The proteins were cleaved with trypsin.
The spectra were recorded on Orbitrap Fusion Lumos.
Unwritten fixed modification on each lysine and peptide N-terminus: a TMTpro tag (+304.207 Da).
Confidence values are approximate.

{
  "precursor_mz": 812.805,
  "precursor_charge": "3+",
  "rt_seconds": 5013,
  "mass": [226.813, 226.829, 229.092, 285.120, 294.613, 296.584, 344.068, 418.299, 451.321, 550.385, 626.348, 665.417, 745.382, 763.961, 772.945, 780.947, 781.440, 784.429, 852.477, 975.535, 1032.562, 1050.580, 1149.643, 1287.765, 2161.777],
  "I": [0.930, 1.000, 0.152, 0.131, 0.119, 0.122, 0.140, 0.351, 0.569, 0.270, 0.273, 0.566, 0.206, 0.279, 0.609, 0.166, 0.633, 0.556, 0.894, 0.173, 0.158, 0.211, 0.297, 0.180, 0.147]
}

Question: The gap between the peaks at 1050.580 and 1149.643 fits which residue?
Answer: Gap 99.063: valine (V), residue mass 99.068.

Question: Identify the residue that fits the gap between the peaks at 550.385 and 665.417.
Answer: Subtraction gives 115.032, which matches the residue mass of aspartate (D) (115.027).

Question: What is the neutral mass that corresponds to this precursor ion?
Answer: The neutral mass is 2435.393 Da, from (m/z − 1.00728) × 3.

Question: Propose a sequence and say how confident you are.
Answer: ITFN[Deamidated]APTVPVVNNVDVK 95%

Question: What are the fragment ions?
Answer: y1 at 451.321, y2 at 550.385, y3 at 665.417, y9 at 1287.765, b1 at 418.299, b4 at 781.440, b5 at 852.477, b7 at 1050.580, b8 at 1149.643, y6-NH3 at 975.535, b7-H2O at 1032.562, NN internal at 229.092

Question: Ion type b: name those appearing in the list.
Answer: b1, b4, b5, b7 and b8.